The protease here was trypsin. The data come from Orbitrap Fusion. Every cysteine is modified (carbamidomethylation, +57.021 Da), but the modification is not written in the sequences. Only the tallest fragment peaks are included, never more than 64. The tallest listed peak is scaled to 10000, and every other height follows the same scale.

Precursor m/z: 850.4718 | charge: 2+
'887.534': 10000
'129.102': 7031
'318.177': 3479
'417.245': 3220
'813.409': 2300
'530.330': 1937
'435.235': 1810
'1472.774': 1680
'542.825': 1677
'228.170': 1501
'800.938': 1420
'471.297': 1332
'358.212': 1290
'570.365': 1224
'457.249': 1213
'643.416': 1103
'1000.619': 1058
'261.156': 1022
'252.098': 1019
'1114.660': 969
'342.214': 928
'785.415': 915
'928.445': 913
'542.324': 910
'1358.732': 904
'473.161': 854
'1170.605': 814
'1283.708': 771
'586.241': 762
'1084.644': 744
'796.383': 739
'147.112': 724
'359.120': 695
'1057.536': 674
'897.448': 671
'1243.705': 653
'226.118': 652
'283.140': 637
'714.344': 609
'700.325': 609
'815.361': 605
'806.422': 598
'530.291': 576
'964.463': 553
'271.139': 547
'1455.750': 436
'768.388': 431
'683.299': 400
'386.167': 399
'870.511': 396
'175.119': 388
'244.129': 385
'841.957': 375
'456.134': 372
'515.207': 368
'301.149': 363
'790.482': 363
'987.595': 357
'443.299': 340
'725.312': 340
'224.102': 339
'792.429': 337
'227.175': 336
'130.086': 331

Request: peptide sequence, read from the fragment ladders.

A neutral mass of 1698.929 Da follows from the precursor at m/z 850.4718 with charge 2+.

y ladder, read from the C-terminal end, beginning with water plus a proton (19.018):
y1 147.112: +128.094 = K
y2 261.156: +114.044 = N
y3 318.177: +57.021 = G
y4 417.245: +99.068 = V
y5 530.330: +113.085 = L/I
y6 643.416: +113.086 = L/I
y7 790.482: +147.066 = F
y8 887.534: +97.052 = P
y9 1000.619: +113.085 = L/I
y10 1114.660: +114.041 = N
y11 1243.705: +129.045 = E
y12 1358.732: +115.027 = D
y13 1472.774: +114.042 = N
MH+ - last y ion: 227.16 = possibly K + V (order not shown)

Series: b; read from: N-terminus; start: a proton (1.007):
b2 228.170: +227.163 = possibly K + V (order not shown)
b3 342.214: +114.044 = N
b? 700.325: +358.111 = an unassigned stretch
b? 813.409: +113.084 = L/I
b? 1057.536: +244.127 = possibly F + P, or L/I + M (order not shown)
b? 1170.605: +113.069 = L/I
b? 1283.708: +113.103 = L/I

Partial sequence: {227.163}NDENLPFLLVGNK. Read L as L or I.

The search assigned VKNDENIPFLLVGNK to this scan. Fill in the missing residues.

Gap 227.163 -> VK (227.163)
Total: 1698.930 Da calculated, 1698.929 Da from the precursor.

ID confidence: 0.99
Peak labels: {"147.112": "y1 +K", "261.156": "y2 +N", "318.177": "y3 +G", "417.245": "y4 +V", "530.330": "y5 +L", "643.416": "y6 +L", "790.482": "y7 +F", "887.534": "y8 +P", "1000.619": "y9 +I", "1114.660": "y10 +N", "1243.705": "y11 +E", "1358.732": "y12 +D", "1472.774": "y13 +N", "800.938": "y14(2+) +K", "228.170": "b2 +VK", "342.214": "b3 +N", "700.325": "b6 +DEN", "813.409": "b7 +I", "1057.536": "b9 +PF", "1170.605": "b10 +L", "1283.708": "b11 +L", "129.102": "y1-H2O", "130.086": "y1-NH3", "244.129": "y2-NH3", "301.149": "y3-NH3", "870.511": "y8-NH3", "1455.750": "y13-NH3", "792.429": "y14-NH3(2+)", "683.299": "b6-NH3", "796.383": "b7-NH3", "785.415": "a7", "841.957": "prec-NH3(2+)", "227.175": "internal-LL", "271.139": "internal-VGN", "358.212": "internal-IPF", "359.120": "internal-NDE", "471.297": "internal-IPFL", "473.161": "internal-NDEN", "570.365": "internal-PFLLV"}